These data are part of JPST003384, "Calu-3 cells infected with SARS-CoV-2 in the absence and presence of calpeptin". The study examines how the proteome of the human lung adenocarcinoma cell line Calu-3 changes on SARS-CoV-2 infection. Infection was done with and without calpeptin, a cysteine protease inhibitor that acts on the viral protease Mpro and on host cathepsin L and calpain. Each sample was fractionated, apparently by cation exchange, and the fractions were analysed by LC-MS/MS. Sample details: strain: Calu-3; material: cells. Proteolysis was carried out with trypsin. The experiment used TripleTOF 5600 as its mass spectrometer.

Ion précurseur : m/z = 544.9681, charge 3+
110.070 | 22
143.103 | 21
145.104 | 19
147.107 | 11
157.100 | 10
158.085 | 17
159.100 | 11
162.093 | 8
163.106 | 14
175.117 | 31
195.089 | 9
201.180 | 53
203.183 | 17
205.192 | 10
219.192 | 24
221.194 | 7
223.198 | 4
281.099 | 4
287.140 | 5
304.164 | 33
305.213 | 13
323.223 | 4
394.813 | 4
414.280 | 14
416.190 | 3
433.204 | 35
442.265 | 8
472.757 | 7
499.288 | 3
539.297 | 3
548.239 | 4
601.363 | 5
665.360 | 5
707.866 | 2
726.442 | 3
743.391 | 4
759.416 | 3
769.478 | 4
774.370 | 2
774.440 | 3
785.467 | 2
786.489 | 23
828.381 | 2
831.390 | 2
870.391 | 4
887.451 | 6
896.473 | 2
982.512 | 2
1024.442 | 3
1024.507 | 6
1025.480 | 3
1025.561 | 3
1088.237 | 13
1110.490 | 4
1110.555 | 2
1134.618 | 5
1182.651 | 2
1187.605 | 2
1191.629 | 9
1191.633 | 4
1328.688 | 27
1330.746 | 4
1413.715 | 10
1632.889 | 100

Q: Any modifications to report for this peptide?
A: Yes, modified as follows: an iTRAQ 8-plex tag on the N-terminus and an iTRAQ 8-plex tag on K5.

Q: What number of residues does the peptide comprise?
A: Peptide length = 9 residues.

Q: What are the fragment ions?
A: p 1632.889, y3 433.204, y2 304.164, y1 175.117, imm(H) 110.070, a1 414.280, cleaved tag 305.213, y8 1191.629, b1 442.265, y2-NH3 287.140, y7 1134.618, b7^2 665.360, y4 548.239, b2 499.288, y6^2 539.297

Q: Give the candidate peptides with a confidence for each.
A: [iTRAQ8plex]-HGGPK[iTRAQ8plex]DEER, very strong, 99%

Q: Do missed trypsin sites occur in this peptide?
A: 1, on the C-terminal side of K5.